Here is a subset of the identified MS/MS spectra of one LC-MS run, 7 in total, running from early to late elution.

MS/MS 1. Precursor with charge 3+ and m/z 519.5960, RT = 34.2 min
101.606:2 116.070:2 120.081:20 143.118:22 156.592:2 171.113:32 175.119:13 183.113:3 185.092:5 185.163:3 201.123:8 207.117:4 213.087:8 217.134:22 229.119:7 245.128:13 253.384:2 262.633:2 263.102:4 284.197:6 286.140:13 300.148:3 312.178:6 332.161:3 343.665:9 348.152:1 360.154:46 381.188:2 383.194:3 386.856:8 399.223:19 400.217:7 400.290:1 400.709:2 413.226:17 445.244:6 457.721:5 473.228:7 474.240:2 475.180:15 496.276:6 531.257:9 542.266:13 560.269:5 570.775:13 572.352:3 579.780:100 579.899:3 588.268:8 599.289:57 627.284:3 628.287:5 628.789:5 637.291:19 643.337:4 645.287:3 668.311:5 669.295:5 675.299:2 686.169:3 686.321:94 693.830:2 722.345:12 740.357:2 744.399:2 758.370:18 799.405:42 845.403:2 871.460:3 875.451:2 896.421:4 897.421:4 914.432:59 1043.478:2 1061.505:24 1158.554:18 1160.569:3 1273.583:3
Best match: LGLDPFDLSGETHR - 99%
Mods: none; From protein: Non-specific serine/threonine protein kinase (Amuc_1769, B2UMN1); Neutral mass: 1555.766 Da
Labelled peaks: 120.08 -> imm. F | 143.12 -> a2 | 156.59 -> y2^2 | 171.11 -> b2 | 175.12 -> y1 | 183.11 -> internal LS-H2O | 185.09 -> internal DP-CO | 201.12 -> internal LS | 207.12 -> y3^2 | 213.09 -> internal DP | 217.13 -> internal PF-CO | 229.12 -> internal LD | 245.13 -> internal PF | 262.63 -> y4-H2O^2 | 263.10 -> internal FD | 284.20 -> b3 | 286.14 -> internal GLD | 300.15 -> y5^2 | 312.18 -> y2 | 343.67 -> y6^2 | 360.15 -> internal DPF | 383.19 -> internal GLDP | 399.22 -> b4 | 413.23 -> y3 | 457.72 -> y8^2 | 475.18 -> internal DPFD | 496.28 -> b5 | 531.26 -> y9^2 | 542.27 -> y4 | 560.27 -> internal PFDLS | 570.78 -> y10-H2O^2 | 579.78 -> y10^2 | 599.29 -> y5 | 628.29 -> y11-H2O^2 | 628.79 -> y11-H2O^2 13C | 637.29 -> y11^2 | 643.34 -> b6 | 668.31 -> y6-H2O | 669.30 -> y6-NH3 | 686.32 -> y6 | 693.83 -> y12^2 | 722.35 -> y13^2 | 740.36 -> b7-H2O | 758.37 -> b7 | 799.41 -> y7 | 871.46 -> b8 | 896.42 -> y8-H2O | 897.42 -> y8-H2O 13C | 914.43 -> y8 | 1043.48 -> y9-H2O | 1061.51 -> y9 | 1158.55 -> y10 | 1273.58 -> y11

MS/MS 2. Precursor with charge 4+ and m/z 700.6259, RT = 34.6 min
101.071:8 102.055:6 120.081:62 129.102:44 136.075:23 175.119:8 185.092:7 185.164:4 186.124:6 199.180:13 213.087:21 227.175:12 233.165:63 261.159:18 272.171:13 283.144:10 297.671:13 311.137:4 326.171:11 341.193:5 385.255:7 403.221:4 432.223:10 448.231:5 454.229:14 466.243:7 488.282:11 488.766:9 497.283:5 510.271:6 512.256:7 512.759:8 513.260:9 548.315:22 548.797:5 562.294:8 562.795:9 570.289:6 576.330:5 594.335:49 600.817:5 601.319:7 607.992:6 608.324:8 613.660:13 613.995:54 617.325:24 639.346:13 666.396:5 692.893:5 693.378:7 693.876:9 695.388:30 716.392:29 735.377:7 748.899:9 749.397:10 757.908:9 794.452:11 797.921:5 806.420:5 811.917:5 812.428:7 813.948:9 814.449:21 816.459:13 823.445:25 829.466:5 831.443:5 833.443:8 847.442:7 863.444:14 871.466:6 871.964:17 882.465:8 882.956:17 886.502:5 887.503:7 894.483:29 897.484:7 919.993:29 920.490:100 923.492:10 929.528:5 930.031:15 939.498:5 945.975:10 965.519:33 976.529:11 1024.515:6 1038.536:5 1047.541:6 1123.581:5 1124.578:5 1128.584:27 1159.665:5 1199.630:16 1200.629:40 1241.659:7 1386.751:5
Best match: ILVEKYEGKVPCDFAALESLPGVGHK - 90%
Mods: none; From protein: Endonuclease III (nth, B2UP17); Neutral mass: 2798.474 Da
Labelled peaks: 102.06 -> imm. E | 120.08 -> imm. F | 129.10 -> y1-H2O | 136.08 -> imm. Y | 199.18 -> a2 | 227.18 -> b2 | 297.67 -> y6^2 | 341.19 -> y3 | 497.28 -> y5 | 594.34 -> y6 | 794.45 -> y8 | 923.49 -> y9 | 1159.67 -> b10
Probably mixed in: FLPDLQGKPSEAVVEELAR, charge 3, m/z 700.04; its peaks: 175.12 -> y1 | 261.16 -> b2 | 488.28 -> y4 | 617.33 -> y5 | 716.39 -> y6 | 886.50 -> y8 | 1199.63 -> y11

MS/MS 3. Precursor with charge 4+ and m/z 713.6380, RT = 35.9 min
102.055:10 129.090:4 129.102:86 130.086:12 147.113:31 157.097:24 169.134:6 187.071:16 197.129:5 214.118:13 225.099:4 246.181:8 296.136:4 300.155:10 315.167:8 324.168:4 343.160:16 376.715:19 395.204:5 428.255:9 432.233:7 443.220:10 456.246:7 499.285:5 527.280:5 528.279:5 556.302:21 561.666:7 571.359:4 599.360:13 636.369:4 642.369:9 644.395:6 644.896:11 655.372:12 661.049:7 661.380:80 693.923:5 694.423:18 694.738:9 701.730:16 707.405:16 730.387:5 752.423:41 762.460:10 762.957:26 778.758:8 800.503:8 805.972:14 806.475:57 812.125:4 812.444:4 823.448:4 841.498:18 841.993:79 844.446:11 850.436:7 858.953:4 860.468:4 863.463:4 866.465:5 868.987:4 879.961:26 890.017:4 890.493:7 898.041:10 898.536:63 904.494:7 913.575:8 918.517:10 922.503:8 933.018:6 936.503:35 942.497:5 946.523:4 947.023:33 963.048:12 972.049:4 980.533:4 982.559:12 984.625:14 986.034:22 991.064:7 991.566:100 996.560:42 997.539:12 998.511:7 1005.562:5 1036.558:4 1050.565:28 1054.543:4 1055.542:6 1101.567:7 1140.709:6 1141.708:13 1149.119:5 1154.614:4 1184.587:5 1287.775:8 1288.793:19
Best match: AALQGSYIVRREDIDAIVEPVLMHR - 90%
Mods: none; From protein: ATPase associated with various cellular activities AAA_3 (Amuc_2119, B2UPQ0); Neutral mass: 2850.523 Da
Labelled peaks: 102.06 -> imm. E | 376.72 -> y6^2 | 432.23 -> y7-H2O^2 | 443.22 -> y3 | 528.28 -> b6 | 556.30 -> y4 | 655.37 -> y5 | 730.39 -> b13^2 | 752.42 -> y6 | 823.45 -> y21^3 | 844.45 -> b15^2 | 863.46 -> y7-H2O | 879.96 -> b16^2 | 936.50 -> b17^2 | 980.53 -> y8 | 986.03 -> b18^2 | 1050.57 -> b19^2
Probably mixed in: GVGELASHVFGVAISRPTLVK, charge 3, m/z 713.08; its peaks: 147.11 -> y1 | 157.10 -> b2 | 214.12 -> b3 | 246.18 -> y2 | 343.16 -> b4 | 456.25 -> b5 | 527.28 -> b6 | 800.50 -> y7 | 984.63 -> y9 | 1140.71 -> y11 | 1287.78 -> y12

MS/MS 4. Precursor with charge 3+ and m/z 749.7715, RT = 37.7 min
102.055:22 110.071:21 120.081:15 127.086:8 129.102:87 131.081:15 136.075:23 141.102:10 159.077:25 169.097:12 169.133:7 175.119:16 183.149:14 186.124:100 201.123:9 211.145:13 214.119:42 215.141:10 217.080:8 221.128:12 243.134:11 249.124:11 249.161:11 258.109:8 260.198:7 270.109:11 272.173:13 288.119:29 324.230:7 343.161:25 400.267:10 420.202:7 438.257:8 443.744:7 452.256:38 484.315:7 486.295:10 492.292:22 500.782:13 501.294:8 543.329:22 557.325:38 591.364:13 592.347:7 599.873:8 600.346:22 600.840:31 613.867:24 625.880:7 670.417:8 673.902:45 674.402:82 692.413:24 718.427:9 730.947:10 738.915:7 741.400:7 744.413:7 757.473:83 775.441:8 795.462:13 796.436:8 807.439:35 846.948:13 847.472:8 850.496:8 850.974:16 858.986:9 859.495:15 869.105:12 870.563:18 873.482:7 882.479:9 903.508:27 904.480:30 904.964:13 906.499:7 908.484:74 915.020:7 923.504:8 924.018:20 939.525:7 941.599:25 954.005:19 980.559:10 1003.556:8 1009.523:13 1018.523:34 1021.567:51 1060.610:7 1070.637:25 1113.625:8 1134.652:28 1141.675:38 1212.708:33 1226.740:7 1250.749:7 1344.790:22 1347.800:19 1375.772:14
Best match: KIELPHGQPLLLTDTVGFIR - 99%
Mods: none; From protein: GTPase HflX (hflX, B2UPE7); Neutral mass: 2246.293 Da
Labelled peaks: 102.06 -> imm. E | 110.07 -> imm. H | 120.08 -> imm. F | 175.12 -> y1 | 324.23 -> internal PLL | 420.20 -> internal PHGQ | 443.74 -> b8-NH3^2 | 452.26 -> b8^2 | 484.32 -> b4 | 492.29 -> y4 | 500.78 -> b9^2 | 557.33 -> b10^2 | 591.36 -> y5 | 613.87 -> b11^2 | 670.42 -> b12^2 | 674.40 -> y6-H2O | 692.41 -> y6 | 718.43 -> b6 | 775.44 -> b7 | 807.44 -> y7 | 873.48 -> y16-H2O^2 | 882.48 -> y16^2 | 903.51 -> b8 | 908.48 -> y8 | 980.56 -> b18^2 | 1003.56 -> y18^2 | 1021.57 -> y9 | 1113.63 -> b10 | 1134.65 -> y10 | 1226.74 -> b11 | 1344.79 -> y12

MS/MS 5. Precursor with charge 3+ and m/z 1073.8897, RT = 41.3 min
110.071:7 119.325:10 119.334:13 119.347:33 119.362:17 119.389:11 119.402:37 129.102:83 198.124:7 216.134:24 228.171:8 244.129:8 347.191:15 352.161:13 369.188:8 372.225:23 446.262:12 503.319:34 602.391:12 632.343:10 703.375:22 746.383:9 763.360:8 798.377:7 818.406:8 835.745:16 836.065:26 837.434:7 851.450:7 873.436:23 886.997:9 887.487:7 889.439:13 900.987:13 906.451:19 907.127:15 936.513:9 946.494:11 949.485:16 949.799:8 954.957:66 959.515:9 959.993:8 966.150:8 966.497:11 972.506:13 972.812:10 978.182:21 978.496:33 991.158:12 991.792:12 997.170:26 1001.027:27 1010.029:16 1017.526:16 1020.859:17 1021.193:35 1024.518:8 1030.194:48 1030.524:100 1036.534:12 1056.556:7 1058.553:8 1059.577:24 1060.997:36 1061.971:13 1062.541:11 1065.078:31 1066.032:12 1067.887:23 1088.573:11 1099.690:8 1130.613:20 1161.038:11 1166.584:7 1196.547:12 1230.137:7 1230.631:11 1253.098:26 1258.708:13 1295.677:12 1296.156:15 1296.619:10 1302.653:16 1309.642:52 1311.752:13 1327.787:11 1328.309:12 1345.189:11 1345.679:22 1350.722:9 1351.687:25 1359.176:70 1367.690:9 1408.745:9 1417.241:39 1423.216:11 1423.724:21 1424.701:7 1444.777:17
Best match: GNSKPAAELYRDFMGRDPDAEALLVKSGVL - 90%
Mods: none; From protein: oligopeptidase A (Amuc_2167, B2UPU6); Neutral mass: 3218.647 Da
Labelled peaks: 244.13 -> internal SGV | 369.19 -> b4-H2O | 372.23 -> internal VKSG | 503.32 -> y5 | 602.39 -> y6 | 954.96 -> b17^2 | 959.52 -> y18^2 | 1061.00 -> b19^2 | 1067.89 -> precursor-H2O^3 | 1099.69 -> y11 | 1161.04 -> b21^2 | 1196.55 -> b22^2 | 1253.10 -> b23^2 | 1302.65 -> b12 | 1309.64 -> b24^2 | 1311.75 -> y13 | 1359.18 -> b25^2 | 1417.24 -> y26^2 | 1423.22 -> b26^2 | 1423.72 -> b26^2 13C
Probably mixed in: LAERFESLLAKADAWVAEK, charge 2, m/z 1074.08; its peaks: 347.19 -> y3 | 446.26 -> y4 | 632.34 -> y5 | 703.38 -> y6 | 746.38 -> b6 | 818.41 -> y7 | 889.44 -> y8 | 1088.57 -> y10 | 1444.78 -> b13

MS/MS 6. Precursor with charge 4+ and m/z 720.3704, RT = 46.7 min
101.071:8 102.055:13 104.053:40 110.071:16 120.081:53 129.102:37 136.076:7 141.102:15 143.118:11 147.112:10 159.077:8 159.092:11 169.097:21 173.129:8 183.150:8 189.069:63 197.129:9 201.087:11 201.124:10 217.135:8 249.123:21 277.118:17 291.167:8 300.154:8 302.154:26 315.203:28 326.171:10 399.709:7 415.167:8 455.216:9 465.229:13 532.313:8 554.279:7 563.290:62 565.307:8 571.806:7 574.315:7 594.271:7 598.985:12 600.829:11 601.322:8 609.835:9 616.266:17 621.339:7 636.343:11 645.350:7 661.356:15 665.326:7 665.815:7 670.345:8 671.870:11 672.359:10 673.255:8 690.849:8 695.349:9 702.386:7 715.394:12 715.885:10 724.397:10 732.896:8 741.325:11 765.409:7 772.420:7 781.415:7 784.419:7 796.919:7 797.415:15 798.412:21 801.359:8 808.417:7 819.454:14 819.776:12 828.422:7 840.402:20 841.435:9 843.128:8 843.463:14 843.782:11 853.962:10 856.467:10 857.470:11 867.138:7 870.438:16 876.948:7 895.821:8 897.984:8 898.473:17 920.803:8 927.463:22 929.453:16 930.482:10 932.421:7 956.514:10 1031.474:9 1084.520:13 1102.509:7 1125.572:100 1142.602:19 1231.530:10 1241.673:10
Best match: FEAQQHVPFPLDEVVWDYHLLPAK - 90%
Mods: none; From protein: Cell division protein FtsA (Amuc_1101, B2UR42); Neutral mass: 2877.452 Da
Labelled peaks: 101.07 -> imm. Q | 102.06 -> imm. E | 110.07 -> imm. H | 120.08 -> imm. F | 129.10 -> y1-H2O | 136.08 -> imm. Y | 147.11 -> y1 | 159.09 -> imm. W | 201.12 -> y2-NH3 | 249.12 -> a2 | 277.12 -> b2 | 315.20 -> y3 | 326.17 -> internal PLD | 455.22 -> internal PLDE | 554.28 -> internal PLDEV | 563.29 -> y9-NH3^2 | 571.81 -> y9^2 | 598.99 -> y15^3 | 621.34 -> y10^2 | 741.33 -> b6 | 840.40 -> b7 | 897.98 -> y15^2 | 956.51 -> y8 | 1084.52 -> b9 | 1125.57 -> y9-NH3 | 1142.60 -> y9 | 1241.67 -> y10

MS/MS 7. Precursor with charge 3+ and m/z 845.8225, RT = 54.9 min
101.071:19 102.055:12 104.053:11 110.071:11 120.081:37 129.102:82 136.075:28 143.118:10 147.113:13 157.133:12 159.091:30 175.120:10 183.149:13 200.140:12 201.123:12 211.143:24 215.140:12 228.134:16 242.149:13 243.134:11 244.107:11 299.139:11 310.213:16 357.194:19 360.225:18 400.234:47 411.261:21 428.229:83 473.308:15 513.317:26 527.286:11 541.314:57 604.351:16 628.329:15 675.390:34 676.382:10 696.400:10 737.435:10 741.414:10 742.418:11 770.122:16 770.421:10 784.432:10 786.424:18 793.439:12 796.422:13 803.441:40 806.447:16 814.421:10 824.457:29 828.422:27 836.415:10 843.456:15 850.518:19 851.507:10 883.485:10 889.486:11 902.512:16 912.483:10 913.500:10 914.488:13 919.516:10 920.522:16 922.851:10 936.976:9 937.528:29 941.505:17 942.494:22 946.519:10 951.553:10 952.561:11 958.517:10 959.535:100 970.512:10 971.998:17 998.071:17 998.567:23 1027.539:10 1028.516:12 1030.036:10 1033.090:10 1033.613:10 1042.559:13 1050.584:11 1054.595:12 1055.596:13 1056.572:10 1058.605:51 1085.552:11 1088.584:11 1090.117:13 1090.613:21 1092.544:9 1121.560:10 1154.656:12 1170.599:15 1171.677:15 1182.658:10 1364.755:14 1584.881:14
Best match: ALGWIPLVTPTSQIVGVQAMLNVK - 90%
Mods: none; From protein: Methylmalonyl-CoA carboxytransferase (Amuc_2034, B2UP73); Neutral mass: 2534.446 Da
Labelled peaks: 101.07 -> imm. Q | 104.05 -> imm. M | 129.10 -> y1-H2O | 147.11 -> y1 | 157.13 -> a2 | 159.09 -> imm. W | 242.15 -> b3 | 310.21 -> internal PLV | 357.19 -> internal LGW | 360.23 -> y3 | 400.23 -> a4 | 411.26 -> internal PLVT | 428.23 -> b4 | 473.31 -> y4 | 513.32 -> a5 | 527.29 -> internal PTSQI | 541.31 -> b5 | 604.35 -> y5 | 675.39 -> y6 | 784.43 -> y15-NH3^2 | 786.42 -> y7-NH3 | 803.44 -> y7 | 843.46 -> y16^2 | 850.52 -> b8 | 902.51 -> y8 | 942.49 -> y9-NH3 | 951.55 -> b9 | 952.56 -> b9 13C | 959.54 -> y9 | 998.07 -> y19^2 | 998.57 -> y19^2 13C | 1054.60 -> y20^2 | 1058.61 -> y10 | 1154.66 -> y11-NH3 | 1171.68 -> y11 | 1364.76 -> b13 | 1584.88 -> y15

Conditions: Organism: Akkermansia muciniphila ATCC BAA-835. Recorded for this sample: strain: MucT (ATCC BAA-835); material: cells; medium: basal medium; treatment: vehicle control; time: 21 h. Digestion of the proteins employed trypsin. Fragmentation: HCD; instrument: Orbitrap Exploris 480.